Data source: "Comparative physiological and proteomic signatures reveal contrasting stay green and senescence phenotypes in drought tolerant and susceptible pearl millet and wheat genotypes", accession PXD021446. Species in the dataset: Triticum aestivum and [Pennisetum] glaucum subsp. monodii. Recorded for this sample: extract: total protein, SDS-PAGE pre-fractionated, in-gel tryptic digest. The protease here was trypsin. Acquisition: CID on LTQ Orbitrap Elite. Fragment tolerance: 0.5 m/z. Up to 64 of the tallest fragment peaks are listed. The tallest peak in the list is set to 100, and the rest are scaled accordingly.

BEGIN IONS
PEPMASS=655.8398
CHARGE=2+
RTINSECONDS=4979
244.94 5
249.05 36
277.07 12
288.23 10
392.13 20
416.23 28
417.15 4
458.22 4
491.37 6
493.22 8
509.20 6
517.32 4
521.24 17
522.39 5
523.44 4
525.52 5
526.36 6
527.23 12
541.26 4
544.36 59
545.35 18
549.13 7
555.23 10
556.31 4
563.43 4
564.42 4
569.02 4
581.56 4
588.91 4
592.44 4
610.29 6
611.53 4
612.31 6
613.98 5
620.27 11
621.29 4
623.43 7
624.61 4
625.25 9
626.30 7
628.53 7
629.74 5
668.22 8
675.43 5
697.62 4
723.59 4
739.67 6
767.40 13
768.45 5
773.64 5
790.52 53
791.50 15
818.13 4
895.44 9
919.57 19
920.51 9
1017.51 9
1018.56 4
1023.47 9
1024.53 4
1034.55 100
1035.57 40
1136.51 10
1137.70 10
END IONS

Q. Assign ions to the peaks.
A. y2 +LR (288.23), y3 +Q (416.23), y4 +Q (544.36), y6 +FV (790.52), y7 +E (919.57), y8 +D (1034.55), b2 +YI (277.07), b3 +D (392.13), b4 +E (521.24), b5 +F (668.22), b6 +V (767.40), b7 +Q (895.44), b8 +Q (1023.47), b9 +L (1136.51), y4-H2O (526.36), y4-NH3 (527.23), y8-NH3 (1017.51), a2 (249.05), a4 (493.22), y3 isotope (417.15), b4 isotope (522.39), y4 isotope (545.35), b6 isotope (768.45), y6 isotope (791.50), y7 isotope (920.51), y8-NH3 isotope (1018.56), b8 isotope (1024.53), y8 isotope (1035.57)

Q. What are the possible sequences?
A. YIDEFVQQLR, 99%

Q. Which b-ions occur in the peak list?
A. b2, b3, b4, b5, b6, b7, b8 and b9.

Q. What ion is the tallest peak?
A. The peak at m/z 1034.55 is assigned to y8, which represents the last 8 residues (DEFVQQLR), charge 1+.

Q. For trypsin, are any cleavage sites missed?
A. No missed cleavages.

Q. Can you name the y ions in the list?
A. y2, y3, y4, y6, y7 and y8.